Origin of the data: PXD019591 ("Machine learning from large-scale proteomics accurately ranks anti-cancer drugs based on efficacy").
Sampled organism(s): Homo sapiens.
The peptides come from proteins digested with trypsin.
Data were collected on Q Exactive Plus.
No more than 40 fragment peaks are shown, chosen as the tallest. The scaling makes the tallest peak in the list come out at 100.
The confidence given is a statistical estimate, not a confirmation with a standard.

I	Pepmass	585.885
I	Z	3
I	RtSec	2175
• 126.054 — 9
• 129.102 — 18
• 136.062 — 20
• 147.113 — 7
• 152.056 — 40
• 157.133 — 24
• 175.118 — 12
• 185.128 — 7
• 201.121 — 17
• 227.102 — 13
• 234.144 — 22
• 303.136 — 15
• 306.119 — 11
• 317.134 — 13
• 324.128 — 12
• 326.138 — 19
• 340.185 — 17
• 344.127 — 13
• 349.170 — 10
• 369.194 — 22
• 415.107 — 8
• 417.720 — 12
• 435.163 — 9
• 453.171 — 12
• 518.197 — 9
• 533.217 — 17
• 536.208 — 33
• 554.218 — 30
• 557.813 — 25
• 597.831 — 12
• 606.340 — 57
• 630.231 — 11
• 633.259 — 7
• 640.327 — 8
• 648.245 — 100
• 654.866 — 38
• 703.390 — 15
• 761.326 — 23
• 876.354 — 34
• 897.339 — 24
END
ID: EGHETPMDIDS[Phospho]DDSK (confidence 0.99)
Mods: phosphorylation on S11
Chemical formula: C66H103N18O34PS
Theoretical neutral mass: 1754.6342 Da
Cleavages seen: 8 of 14
Observed mass: 1754.633 Da
Residues the ladder does not order: E1-H3, M7-D8, I9-D12
Marked peaks: y1 (147.113); y2 (234.144); y3 (349.170); b3 (324.128); b4 (453.171); b5 (554.218); b6++ (326.138); b8 (897.339); y1-H2O (129.102); y5-H3PO4 (533.217); y6-H3PO4 (648.245); y7-H3PO4 (761.326); y8-H3PO4 (876.354); b3-H2O (306.119); b4-H2O (435.163); b5-H2O (536.208); b6-H2O (633.259); b6-H2O++ (317.134); internal PMD (344.127)